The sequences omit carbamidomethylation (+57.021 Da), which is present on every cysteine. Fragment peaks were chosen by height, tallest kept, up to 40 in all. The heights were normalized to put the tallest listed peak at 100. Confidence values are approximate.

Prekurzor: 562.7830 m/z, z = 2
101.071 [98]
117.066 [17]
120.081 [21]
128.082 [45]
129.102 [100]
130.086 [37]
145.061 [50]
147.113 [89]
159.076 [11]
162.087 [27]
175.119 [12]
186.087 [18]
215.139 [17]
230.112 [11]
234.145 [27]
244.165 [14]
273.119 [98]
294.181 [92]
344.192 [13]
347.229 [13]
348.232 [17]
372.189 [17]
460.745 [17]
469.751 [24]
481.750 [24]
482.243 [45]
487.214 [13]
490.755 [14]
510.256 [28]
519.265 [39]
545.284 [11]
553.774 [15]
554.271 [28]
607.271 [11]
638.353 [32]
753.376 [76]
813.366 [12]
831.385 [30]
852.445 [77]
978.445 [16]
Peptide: SGQVDKSEFK
Estimated confidence: secure, 99%
PTMs: none
Monoisotopic mass: 1123.5510 Da
Precursor mass error: +0.4 ppm
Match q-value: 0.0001
Protein: EF-hand domain-containing protein (AXG93_2953s1030, A0A176WMY0)
Peak identities:
imm. Q 101.071
a2 117.066
imm. F 120.081
y1-H2O 129.102
y1-NH3 130.086
b2 145.061
y1 147.113
internal GQ 186.087
b3 273.119
y2 294.181
a4 344.192
b4 372.189
y8-H2O²⁺ 481.750
y8-NH3²⁺ 482.243
b5 487.214
y8²⁺ 490.755
y4 510.256
y9²⁺ 519.265
p-H2O²⁺ 553.774
p-NH3²⁺ 554.271
y5 638.353
y6 753.376
b8-H2O 813.366
b8 831.385
y7 852.445
b9 978.445

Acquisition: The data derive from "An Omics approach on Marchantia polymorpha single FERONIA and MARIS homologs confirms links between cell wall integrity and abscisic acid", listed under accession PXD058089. The sample was sourced from Marchantia polymorpha. The proteins had been digested by trypsin. Fragmentation was carried out by HCD, with Q Exactive Plus as the instrument.